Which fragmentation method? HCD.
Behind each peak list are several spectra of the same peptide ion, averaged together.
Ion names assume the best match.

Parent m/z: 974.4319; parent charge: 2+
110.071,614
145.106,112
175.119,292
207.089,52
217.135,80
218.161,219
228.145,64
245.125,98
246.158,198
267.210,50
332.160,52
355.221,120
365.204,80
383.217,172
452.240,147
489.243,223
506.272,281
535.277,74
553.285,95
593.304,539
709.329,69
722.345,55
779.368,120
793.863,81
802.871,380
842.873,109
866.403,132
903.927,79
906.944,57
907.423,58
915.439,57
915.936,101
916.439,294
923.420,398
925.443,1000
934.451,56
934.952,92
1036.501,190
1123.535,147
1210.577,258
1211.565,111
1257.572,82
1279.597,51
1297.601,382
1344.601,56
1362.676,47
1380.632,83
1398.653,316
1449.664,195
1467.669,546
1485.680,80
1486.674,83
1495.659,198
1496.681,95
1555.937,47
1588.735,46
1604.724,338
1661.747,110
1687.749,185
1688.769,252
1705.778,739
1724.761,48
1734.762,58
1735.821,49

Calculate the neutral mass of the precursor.
First m/z − 1.00728, then × 2: 1946.849 Da.

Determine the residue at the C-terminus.
R = arginine.

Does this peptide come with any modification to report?
Yes, it bears an iTRAQ 4-plex tag on the N-terminus and phosphorylation on S3.

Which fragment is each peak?
175.119 y1+, 506.272 y4+, 593.304 y5+, 722.345 y6+, 779.368 y7+, 866.403 y8+, 923.420 y9+, 1036.501 y10+, 1123.535 y11+, 1210.577 y12+, 1297.601 y13+, 1398.653 y14+, 246.158 b1+, 383.217 b2+, 245.125 y2-NH3+, 489.243 y4-NH3+, 1279.597 y13-H2O+, 1380.632 y14-H2O+, 1467.669 y15-H3PO4+, 1604.724 y16-H3PO4+, 802.871 y16-H3PO4++, 365.204 b2-H2O+, 452.240 b3-H3PO4+, 553.285 b4-H3PO4+, 1257.572 b12-H3PO4+, 1344.601 b13-H3PO4+, 1588.735 b15-H3PO4+, 218.161 a1+, 355.221 a2+, 925.443 precursor-H3PO4++, 332.160 internal SPF, 110.071 imm H, 145.106 intact tag, 1211.565 y12+ isotope

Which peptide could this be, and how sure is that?
1) [+144.1021]-THS[+79.9663]TSSSIGSGESPFSR, probability 85%
2) [+144.1021]-THST[+79.9663]SSSIGSGESPFSR, probability 5%
3) [+144.1021]-THSTS[+79.9663]SSIGSGESPFSR, probability 5%
The fragments leave the site open.

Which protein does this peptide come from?
Protein NDRG3 (Ndrg3, Q9QYF9), residues 329 to 345.